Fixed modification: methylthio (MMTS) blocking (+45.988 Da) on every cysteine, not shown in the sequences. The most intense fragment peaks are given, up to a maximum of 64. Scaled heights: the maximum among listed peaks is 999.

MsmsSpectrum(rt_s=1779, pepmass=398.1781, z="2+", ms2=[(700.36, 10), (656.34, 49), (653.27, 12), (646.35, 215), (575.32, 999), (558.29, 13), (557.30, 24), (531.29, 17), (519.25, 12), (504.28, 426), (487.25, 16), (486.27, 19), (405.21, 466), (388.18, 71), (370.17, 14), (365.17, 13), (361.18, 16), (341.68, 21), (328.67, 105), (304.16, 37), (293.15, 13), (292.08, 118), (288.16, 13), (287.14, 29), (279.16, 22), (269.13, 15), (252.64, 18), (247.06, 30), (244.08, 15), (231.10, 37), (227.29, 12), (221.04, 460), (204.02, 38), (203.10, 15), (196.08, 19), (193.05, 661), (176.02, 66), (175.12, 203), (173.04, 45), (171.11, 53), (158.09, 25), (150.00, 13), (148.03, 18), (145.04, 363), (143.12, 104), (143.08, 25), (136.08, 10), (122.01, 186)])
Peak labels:
- 175.12: y1 +R
- 304.16: y2 +E
- 405.21: y3 +T
- 504.28: y4 +V
- 252.64: y4(2+)
- 575.32: y5 +A
- 288.16: y5(2+)
- 646.35: y6 +A
- 221.04: b2 +CA
- 292.08: b3 +A
- 158.09: y1-17
- 287.14: y2-17
- 388.18: y3-17
- 486.27: y4-18
- 487.25: y4-17
- 557.30: y5-18
- 558.29: y5-17
- 279.16: y5-18(2+)
- 122.01: a1
- 193.05: a2
- 143.08: int AA
- 143.12: int AV-28
- 171.11: int AV
- 203.10: int TE-28
- 231.10: int TE
Proposed sequence: CAAVTER - 99%
PTMs: only the fixed ones
Chemical formula: C30H54N10O11S2
Precursor error: +0.2 ppm
Backbone bonds with an ion: 6 of 6
Order not fixed by the main ion series: none

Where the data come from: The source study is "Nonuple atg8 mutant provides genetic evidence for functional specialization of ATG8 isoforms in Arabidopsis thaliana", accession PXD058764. The biological source of the sample is Arabidopsis thaliana. Recorded for this sample: strain: Col-0; material: seedlings, 7-day-old; extract: streptavidin pull-down of biotinylated proteins, on-bead trypsin digest. The protein sample was treated with trypsin for digestion. Precursors were fragmented using HCD; instrument: Orbitrap Exploris 480.